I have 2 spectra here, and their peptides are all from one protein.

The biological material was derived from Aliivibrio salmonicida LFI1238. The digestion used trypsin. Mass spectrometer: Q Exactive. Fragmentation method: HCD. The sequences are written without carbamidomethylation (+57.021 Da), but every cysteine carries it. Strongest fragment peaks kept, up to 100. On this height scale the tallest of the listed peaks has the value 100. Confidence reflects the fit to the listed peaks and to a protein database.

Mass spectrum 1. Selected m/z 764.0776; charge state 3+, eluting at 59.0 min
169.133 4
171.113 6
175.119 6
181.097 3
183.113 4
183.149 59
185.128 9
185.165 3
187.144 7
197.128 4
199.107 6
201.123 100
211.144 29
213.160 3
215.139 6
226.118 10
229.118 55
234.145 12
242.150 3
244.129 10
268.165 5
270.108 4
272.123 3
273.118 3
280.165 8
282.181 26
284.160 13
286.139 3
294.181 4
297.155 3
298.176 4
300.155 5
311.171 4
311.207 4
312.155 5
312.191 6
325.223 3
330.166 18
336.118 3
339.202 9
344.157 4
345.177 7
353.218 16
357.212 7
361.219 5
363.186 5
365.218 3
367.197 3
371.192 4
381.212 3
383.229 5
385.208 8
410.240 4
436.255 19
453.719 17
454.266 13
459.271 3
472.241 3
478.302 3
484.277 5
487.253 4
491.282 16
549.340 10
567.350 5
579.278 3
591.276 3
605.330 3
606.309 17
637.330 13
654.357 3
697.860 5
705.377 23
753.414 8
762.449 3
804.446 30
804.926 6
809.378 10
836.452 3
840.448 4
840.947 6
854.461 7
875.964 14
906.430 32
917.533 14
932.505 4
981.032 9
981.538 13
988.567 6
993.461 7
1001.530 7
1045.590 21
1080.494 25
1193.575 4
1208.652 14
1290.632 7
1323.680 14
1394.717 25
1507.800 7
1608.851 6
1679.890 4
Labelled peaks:
* 234.15 = y2 +SK
* 363.19 = y3 +E
* 491.28 = y4 +K
* 606.31 = y5 +N[Deamidated]
* 705.38 = y6 +V
* 804.45 = y7 +V
* 917.53 = y8 +I
* 459.27 = y8^2
* 988.57 = y9 +A
* 1045.59 = y10 +G
* 1208.65 = y11 +Y
* 1323.68 = y12 +D
* 1394.72 = y13 +A
* 697.86 = y13^2
* 1507.80 = y14 +I
* 1608.85 = y15 +T
* 804.93 = y15^2
* 1679.89 = y16 +A
* 840.45 = y16^2
* 875.96 = y17^2 +A
* 932.51 = y18^2 +I
* 981.03 = y19^2 +P
* 654.36 = y19^3
* 229.12 = b2 +DL
* 330.17 = b3 +T
* 345.18 = y3-18
* 312.16 = b3-18
* 201.12 = a2
* 171.11 = internal-TP-28
* 181.10 = internal-TP-18
* 183.15 = internal-PI-28
* 185.13 = internal-IA
* 185.17 = internal-IV-28
* 187.14 = internal-LT-28
* 197.13 = internal-LT-18
* 199.11 = internal-TP
* 211.14 = internal-PI
* 213.16 = internal-IV
* 215.14 = internal-LT
* 242.15 = internal-GAI
* 244.13 = internal-N[Deamidated]K
* 282.18 = internal-PIA
* 294.18 = internal-LTP-18
* 300.16 = internal-IAD
* 312.19 = internal-LTP
* 336.12 = internal-DYG
* 353.22 = internal-PIAA
* 357.21 = internal-IAAT
* 383.23 = internal-TPIA
* 454.27 = internal-PIAAT
* 472.24 = internal-VN[Deamidated]KE
* 567.35 = internal-PIAATI
* 840.95 = y16^2+i
* 981.54 = y19^2+i
Possible peptides: {"DLTPIAATIADYGAIVVN[Deamidated]KESK": "very strong, 99%"}

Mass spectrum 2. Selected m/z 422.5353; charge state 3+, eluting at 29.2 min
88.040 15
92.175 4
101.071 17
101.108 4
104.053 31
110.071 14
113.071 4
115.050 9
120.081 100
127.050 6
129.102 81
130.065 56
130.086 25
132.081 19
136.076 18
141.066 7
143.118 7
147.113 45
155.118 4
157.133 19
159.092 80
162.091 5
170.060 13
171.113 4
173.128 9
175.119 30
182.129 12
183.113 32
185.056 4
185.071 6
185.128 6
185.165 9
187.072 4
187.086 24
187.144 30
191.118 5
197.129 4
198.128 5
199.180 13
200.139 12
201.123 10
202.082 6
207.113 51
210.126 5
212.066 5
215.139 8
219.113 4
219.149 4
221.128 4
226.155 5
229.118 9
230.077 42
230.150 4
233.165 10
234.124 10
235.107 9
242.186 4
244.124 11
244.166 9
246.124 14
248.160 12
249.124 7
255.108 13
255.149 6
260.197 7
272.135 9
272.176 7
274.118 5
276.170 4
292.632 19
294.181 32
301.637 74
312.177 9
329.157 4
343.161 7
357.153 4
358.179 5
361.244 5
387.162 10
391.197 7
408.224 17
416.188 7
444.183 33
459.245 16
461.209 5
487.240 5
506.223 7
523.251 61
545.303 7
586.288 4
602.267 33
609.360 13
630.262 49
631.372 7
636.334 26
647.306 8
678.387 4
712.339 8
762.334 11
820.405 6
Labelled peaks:
* 147.11 = y1 +K
* 294.18 = y2 +F
* 408.22 = y3 +N
* 523.25 = y4 +D
* 636.33 = y5 +I
* 272.14 = b2 +DR
* 387.16 = b3 +N[Deamidated]
* 444.18 = b4 +G
* 630.26 = b5 +W
* 129.10 = y1-18
* 130.09 = y1-17
* 276.17 = y2-18
* 391.20 = y3-17
* 506.22 = y4-17
* 255.11 = b2-17
* 88.04 = a1
* 416.19 = a4
* 602.27 = a5
* 329.16 = internal-RN[Deamidated]G
* 343.16 = internal-IDN
* 101.11 = Imm-K
* 120.08 = Imm-F
* 159.09 = Imm-W
Possible peptides: {"DRN[Deamidated]GWIDNFK": "very strong, 99%"}

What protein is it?
Exported protein (VSAL_I2192, B6EIK7).

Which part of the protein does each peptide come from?
DLTPIAATIADYGAIVVNKESK (117-138), DRNGWIDNFK (292-301).

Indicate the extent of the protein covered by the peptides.
32 of 328 residues (10%).